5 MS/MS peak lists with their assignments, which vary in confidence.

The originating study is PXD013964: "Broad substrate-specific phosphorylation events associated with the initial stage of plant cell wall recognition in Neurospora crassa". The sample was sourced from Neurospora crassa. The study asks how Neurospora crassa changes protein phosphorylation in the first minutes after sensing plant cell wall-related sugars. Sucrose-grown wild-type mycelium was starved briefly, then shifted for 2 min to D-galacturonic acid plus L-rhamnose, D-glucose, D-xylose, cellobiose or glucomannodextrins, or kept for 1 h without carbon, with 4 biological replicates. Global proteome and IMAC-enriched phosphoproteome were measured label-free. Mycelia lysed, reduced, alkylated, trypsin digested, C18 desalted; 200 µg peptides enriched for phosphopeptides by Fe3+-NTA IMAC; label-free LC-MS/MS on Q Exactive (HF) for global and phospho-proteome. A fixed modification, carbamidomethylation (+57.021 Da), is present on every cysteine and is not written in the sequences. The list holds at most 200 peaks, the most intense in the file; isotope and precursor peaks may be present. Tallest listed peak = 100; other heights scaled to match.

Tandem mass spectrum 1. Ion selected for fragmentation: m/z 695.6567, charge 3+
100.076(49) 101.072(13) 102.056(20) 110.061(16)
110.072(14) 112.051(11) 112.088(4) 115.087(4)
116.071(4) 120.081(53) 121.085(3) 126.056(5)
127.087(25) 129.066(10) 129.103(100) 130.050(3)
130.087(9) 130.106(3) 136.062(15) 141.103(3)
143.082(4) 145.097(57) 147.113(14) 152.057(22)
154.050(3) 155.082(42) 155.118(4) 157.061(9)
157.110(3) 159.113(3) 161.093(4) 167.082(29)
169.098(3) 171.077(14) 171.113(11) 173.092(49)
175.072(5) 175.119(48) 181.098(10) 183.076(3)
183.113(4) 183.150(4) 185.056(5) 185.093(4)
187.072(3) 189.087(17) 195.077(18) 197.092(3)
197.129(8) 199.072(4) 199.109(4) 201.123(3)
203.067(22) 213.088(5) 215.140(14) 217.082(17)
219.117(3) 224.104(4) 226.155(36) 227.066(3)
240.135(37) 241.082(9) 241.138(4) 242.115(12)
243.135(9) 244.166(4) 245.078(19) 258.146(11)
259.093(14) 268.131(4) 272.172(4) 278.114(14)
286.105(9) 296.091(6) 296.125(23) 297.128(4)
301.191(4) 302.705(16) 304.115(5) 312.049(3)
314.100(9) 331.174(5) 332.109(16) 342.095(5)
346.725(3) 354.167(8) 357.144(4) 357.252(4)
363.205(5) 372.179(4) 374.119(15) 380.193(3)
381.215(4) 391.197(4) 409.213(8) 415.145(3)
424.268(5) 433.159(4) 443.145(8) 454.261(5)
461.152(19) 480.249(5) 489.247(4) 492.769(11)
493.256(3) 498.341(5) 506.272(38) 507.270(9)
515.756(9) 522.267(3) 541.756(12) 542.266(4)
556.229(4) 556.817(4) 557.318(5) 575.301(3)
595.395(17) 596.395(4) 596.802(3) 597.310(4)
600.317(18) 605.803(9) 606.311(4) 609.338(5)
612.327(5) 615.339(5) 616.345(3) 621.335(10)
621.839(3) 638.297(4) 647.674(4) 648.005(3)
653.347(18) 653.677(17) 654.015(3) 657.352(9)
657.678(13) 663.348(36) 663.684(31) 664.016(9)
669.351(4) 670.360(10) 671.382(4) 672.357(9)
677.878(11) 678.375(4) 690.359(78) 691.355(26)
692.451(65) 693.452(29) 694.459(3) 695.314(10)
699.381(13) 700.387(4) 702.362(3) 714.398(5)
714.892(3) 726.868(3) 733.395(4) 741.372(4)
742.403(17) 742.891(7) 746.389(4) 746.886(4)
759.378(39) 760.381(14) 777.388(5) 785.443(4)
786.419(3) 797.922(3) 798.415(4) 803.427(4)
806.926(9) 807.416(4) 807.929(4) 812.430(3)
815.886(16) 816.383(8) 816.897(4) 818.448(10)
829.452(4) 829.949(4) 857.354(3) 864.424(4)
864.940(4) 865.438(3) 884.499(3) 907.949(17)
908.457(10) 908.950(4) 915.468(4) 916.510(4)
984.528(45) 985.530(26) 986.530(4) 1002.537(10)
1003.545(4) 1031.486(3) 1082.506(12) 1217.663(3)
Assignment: ATSDEEIEKPKS[+79.9663]PSPFSR
Posterior probability: 0.95
Next best: nothing close
Assignments: imm E = 102.056; imm R-17 = 112.088; imm F = 120.081; imm F isotope = 121.085; a2 = 145.097; b2-18 = 155.082; y1-18 = 157.110; b2 = 173.092; y1 = 175.119; b3-18 = 242.115; int(TSD-18) = 286.105; int(TSD) = 304.115; int(SDE-18) = 314.100; int(SDE) = 332.109; int(EEI-18) = 354.167; b4-18 = 357.144; int(EEI) = 372.179; int(DEE) = 374.119; y7-98^2+ = 380.193; int(TSDE) = 433.159; int(SDEE) = 461.152; y4-17 = 489.247; y9-98^2+ = 492.769; y4 = 506.272; y4 isotope = 507.270; y9^2+ = 541.756; y9^2+ isotope = 542.266; y10-98^2+ = 556.817; y10-98^2+ isotope = 557.318; y10-18^2+ = 596.802; y10-18^2+ isotope = 597.310; y10^2+ = 605.803; y10^2+ isotope = 606.311; y11-98^2+ = 621.335; y11-98^2+ isotope = 621.839; y16^3+ = 638.297; y12-98^2+ = 677.878; y12-98^2+ isotope = 678.375; y6 = 690.359; y6 isotope = 691.355; y12^2+ = 726.868; y13-98^2+ = 742.403; y7-98 = 759.378; y7-98 isotope = 760.381; y14-98^2+ = 806.926; y14-98^2+ isotope = 807.416; y14-98^2+ 2nd isotope = 807.929; y7 = 857.354; y16-98^2+ = 907.949; y16-98^2+ isotope = 908.457; y16-98^2+ 2nd isotope = 908.950; y9-98 = 984.528; y9-98 isotope = 985.530; y9-98 2nd isotope = 986.530; y9 = 1082.506

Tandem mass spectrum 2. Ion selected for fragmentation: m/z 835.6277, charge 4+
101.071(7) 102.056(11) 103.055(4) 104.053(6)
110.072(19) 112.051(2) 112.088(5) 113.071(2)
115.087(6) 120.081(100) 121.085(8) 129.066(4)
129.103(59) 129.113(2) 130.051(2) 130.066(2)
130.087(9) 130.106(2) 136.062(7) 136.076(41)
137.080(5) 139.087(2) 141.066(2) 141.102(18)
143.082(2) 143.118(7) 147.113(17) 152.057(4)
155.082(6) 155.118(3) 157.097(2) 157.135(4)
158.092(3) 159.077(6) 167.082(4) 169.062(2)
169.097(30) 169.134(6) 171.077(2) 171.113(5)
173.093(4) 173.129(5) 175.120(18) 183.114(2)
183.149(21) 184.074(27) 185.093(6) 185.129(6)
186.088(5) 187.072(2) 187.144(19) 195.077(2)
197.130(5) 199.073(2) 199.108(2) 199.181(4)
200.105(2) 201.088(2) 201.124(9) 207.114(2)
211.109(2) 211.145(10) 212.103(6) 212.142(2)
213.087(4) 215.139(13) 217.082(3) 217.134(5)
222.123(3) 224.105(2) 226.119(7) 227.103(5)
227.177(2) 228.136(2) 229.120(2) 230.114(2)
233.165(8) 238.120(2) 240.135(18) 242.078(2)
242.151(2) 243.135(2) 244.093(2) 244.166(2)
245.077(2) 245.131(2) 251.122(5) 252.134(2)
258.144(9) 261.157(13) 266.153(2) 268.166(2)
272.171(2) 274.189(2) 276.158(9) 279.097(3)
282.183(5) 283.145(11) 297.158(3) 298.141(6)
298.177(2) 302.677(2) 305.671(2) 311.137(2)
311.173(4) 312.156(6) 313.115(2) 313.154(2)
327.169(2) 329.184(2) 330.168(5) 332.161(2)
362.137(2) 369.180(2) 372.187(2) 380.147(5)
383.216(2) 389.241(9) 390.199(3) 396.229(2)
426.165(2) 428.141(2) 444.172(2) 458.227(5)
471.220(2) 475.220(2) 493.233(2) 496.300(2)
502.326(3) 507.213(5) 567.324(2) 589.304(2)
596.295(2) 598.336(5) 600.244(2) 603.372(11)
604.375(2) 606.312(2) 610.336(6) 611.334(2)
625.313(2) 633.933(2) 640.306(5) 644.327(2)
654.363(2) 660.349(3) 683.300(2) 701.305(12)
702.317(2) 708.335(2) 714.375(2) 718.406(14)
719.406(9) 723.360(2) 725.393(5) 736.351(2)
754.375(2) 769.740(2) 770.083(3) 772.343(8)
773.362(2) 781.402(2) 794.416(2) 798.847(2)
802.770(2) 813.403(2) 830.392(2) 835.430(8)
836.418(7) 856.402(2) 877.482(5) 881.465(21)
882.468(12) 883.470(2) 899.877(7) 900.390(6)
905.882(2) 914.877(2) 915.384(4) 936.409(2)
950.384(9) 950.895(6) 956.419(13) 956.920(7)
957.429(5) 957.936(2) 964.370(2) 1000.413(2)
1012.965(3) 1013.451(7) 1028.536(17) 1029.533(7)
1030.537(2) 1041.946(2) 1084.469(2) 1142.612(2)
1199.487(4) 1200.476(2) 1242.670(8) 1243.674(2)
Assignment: KEAEGGEAGS[+79.9663]DADEEEKNAVTLFYDTLIEK picked at isotope +1
Posterior probability: 0.98
Next best: nothing close
Assignments: imm E = 102.056; imm F = 120.081; imm F isotope = 121.085; y1-18 = 129.103; y2-17^2+ = 130.066; y1-17 = 130.087; imm Y = 136.076; imm Y isotope = 137.080; y1 = 147.113; b2-18 = 240.135; int(EGG) = 244.093; b2 = 258.144; y2 = 276.158; b3-18 = 311.173; b3-17 = 312.156; b3-17 isotope = 313.154; b3 = 329.184; int(DTL) = 330.168; int(YDT-18) = 362.137; int(EKN) = 372.187; int(YDT) = 380.147; y3 = 389.241; int(FYD) = 426.165; b4 = 458.227; int(YDTL) = 493.233; y4 = 502.326; b11-98^2+ = 507.213; b13-98^2+ = 600.244; y5 = 603.372; y5 isotope = 604.375; b7-18 = 683.300; b7 = 701.305; b7 isotope = 702.317; y6 = 718.406; y6 isotope = 719.406; b8 = 772.343; y22^3+ = 856.402; y7 = 881.465; y7 isotope = 882.468; y7 2nd isotope = 883.470; b18-98^2+ = 914.877; b18-98^2+ isotope = 915.384; b19-98^2+ = 950.384; b19-98^2+ isotope = 950.895; y8 = 1028.536; y8 isotope = 1029.533; y8 2nd isotope = 1030.537; b12-98 = 1084.469; b13-98 = 1199.487; b13-98 isotope = 1200.476; y10 = 1242.670; y10 isotope = 1243.674

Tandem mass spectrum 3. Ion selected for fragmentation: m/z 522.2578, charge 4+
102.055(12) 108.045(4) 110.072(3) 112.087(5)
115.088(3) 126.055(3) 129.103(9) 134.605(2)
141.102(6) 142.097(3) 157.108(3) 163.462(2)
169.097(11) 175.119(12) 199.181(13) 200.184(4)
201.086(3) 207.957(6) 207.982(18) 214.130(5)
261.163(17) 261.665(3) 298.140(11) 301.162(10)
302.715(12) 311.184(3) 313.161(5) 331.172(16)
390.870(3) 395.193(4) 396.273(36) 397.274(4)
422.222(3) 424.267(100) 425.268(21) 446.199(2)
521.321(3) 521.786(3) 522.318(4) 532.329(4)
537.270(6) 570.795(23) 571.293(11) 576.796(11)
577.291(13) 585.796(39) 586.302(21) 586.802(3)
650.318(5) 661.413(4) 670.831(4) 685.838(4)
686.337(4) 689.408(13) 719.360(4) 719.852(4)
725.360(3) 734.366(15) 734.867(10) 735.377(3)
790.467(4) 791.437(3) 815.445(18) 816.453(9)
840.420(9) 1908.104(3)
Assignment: RGPLPPAEPTEQIRDSS[+79.9663]R
Posterior probability: 0.65
Next best: RGPLPPAEPTEQIRDS[+79.9663]SR (0.35)
The site of the modification is ambiguous.
Assignments, taking the likeliest candidate: imm E = 102.055; imm R-17 = 112.087; int(PA-28) = 141.102; y1-18 = 157.108; int(PA) = 169.097; y1 = 175.119; int(AE) = 201.086; b2 = 214.130; b5^2+ = 261.163; b5^2+ isotope = 261.665; int(PAE) = 298.140; b3 = 311.184; y3-98 = 331.172; int(PPAE) = 395.193; a4 = 396.273; a4 isotope = 397.274; y7-98^2+ = 422.222; b4 = 424.267; b4 isotope = 425.268; y4-98 = 446.199; y9-98^2+ = 537.270; y10-98^2+ = 585.796; y10-98^2+ isotope = 586.302; y10-98^2+ 2nd isotope = 586.802; y11-98^2+ = 650.318; a7 = 661.413; y12-98^2+ = 685.838; y12-98^2+ isotope = 686.337; b7 = 689.408; y13-98^2+ = 734.366; y13-98^2+ isotope = 734.867; y13-98^2+ 2nd isotope = 735.377

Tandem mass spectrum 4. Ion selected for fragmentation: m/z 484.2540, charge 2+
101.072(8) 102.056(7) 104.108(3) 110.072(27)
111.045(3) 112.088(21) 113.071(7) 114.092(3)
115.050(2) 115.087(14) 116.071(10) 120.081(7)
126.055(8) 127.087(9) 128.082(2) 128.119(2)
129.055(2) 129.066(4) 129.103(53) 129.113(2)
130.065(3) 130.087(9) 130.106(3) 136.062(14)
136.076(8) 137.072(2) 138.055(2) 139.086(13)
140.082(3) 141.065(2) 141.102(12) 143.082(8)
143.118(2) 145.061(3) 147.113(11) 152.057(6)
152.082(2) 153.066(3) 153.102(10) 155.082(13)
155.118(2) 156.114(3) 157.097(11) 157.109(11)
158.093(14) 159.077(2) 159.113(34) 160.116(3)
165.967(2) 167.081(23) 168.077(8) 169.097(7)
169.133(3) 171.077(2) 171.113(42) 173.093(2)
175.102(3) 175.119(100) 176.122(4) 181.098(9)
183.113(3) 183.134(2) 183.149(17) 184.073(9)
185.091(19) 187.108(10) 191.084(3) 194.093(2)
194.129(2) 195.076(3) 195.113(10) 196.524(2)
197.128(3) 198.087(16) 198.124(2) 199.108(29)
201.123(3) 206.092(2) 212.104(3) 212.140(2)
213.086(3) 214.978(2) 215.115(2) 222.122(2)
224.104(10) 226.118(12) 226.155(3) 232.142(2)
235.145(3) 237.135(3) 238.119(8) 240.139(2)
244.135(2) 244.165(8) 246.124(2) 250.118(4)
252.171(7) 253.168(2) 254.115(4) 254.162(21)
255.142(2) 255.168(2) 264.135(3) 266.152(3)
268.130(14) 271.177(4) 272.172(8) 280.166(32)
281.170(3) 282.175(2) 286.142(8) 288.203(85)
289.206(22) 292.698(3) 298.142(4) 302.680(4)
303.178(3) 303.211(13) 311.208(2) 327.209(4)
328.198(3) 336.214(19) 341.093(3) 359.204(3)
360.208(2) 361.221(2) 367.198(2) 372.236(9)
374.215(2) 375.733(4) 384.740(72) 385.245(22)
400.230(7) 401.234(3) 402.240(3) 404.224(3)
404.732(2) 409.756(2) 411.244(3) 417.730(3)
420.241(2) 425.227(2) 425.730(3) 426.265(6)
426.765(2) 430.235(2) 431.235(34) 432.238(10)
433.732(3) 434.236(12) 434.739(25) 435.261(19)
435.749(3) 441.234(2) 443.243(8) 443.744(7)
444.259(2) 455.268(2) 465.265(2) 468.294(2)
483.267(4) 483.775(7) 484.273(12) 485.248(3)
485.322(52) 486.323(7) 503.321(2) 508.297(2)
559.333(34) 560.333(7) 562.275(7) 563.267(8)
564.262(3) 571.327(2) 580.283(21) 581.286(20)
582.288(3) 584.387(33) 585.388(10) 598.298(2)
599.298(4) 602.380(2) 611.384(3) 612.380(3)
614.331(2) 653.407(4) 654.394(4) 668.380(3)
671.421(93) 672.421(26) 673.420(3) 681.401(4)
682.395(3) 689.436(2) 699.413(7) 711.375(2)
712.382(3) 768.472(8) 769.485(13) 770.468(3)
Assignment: TPSVLS[+79.9663]KR
Posterior probability: 0.98
Next best: nothing close
Assignments: imm R-17 = 112.088; imm R = 129.113; y1-18 = 157.109; y1-17 = 158.093; a2 = 171.113; y1 = 175.119; y1 isotope = 176.122; b2-18 = 181.098; b2 = 199.108; b3-18 = 268.130; b3 = 286.142; y5-98^2+ = 292.698; y2 = 303.211; y6-98^2+ = 336.214; b4-18 = 367.198; y3-98 = 372.236; y7-98^2+ = 384.740; y7-98^2+ isotope = 385.245; y7-17^2+ = 425.227; y7^2+ = 433.732; precursor-98^2+ = 435.261; y5-98 = 584.387; y5-98 isotope = 585.388; y6-98 = 671.421; y6-98 isotope = 672.421; y6-98 2nd isotope = 673.420; y7-98 = 768.472

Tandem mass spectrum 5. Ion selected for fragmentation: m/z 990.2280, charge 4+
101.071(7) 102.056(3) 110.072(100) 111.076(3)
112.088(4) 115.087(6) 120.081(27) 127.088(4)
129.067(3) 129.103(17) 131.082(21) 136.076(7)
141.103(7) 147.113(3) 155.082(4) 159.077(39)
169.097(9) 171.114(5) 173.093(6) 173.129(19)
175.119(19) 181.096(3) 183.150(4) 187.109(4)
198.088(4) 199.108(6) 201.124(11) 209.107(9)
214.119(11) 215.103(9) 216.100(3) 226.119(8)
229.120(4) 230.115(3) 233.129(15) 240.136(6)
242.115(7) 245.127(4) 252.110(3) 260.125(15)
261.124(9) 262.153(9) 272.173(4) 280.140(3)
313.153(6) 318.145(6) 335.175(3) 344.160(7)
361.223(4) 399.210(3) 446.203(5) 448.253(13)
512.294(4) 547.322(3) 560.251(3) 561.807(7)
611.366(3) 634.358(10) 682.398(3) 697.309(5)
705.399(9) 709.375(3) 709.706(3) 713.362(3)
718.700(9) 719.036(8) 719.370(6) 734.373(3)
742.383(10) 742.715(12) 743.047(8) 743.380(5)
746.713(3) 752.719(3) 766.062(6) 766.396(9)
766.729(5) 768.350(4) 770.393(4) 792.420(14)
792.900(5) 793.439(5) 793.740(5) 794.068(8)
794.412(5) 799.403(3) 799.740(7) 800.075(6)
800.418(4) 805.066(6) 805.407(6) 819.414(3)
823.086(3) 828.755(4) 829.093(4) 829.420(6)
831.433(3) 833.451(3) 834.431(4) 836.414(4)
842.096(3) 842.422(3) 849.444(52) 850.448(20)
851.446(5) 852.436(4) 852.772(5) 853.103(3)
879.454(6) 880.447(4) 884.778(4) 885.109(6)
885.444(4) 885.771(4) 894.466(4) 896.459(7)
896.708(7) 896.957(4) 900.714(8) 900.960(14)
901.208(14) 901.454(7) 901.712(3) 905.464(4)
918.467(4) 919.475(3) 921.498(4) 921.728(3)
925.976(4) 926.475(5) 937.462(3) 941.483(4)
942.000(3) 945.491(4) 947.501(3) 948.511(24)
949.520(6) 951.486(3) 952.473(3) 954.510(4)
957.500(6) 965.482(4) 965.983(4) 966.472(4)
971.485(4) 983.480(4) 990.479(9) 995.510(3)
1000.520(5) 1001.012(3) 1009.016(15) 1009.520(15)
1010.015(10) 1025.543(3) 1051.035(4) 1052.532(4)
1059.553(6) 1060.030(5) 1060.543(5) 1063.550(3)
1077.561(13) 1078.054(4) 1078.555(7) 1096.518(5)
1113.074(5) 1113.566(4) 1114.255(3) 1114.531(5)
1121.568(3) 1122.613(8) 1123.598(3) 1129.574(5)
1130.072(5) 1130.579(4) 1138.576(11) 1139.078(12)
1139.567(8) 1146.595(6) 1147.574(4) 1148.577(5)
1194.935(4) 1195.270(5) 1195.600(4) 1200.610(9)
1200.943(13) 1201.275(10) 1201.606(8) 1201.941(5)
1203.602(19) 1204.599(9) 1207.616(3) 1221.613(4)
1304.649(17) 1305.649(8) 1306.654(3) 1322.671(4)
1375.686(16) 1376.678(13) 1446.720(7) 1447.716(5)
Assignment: unknown